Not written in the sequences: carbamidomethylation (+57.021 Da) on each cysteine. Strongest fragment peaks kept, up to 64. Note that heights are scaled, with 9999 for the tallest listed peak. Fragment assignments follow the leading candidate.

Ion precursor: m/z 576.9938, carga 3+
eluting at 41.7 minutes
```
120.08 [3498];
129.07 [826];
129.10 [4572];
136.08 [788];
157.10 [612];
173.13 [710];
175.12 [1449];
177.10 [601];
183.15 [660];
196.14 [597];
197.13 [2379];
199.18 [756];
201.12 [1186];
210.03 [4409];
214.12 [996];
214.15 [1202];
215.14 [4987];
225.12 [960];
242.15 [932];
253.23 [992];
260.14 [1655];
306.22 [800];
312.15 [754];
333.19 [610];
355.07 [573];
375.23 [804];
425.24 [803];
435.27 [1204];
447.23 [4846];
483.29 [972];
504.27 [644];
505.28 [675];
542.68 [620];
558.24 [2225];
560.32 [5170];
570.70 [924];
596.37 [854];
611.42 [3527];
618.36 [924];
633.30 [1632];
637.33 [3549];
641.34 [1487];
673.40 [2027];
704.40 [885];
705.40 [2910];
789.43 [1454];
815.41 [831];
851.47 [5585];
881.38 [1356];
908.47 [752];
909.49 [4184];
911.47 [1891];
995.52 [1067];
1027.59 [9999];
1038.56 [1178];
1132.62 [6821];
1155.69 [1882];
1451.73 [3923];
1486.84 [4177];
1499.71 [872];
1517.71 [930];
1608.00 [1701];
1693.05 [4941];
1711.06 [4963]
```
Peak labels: 175.12 (y1 +R), 333.19 (y3 +AS), 447.23 (y4 +N), 560.32 (y5 +I), 673.40 (y6 +L), 1027.59 (y10), 1155.69 (y11 +K), 1486.84 (y14 +SLM), 225.12 (b2-H2O), 312.15 (b3-H2O), 425.24 (b4-H2O), 1038.56 (b10-H2O), 215.14 (a2)
Match: EISLMKPGSLLINASR
Confidence: 0.99
Calculated monoisotopic mass: 1727.9604 Da; Error: -0.5 ppm; Intensity explained: 29%; Measured neutral mass: 1727.960 Da

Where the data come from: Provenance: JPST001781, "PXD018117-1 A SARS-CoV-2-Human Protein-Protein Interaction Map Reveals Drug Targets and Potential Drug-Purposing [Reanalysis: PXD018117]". The protein sample was treated with trypsin for digestion. The peptides were measured on Q Exactive Plus.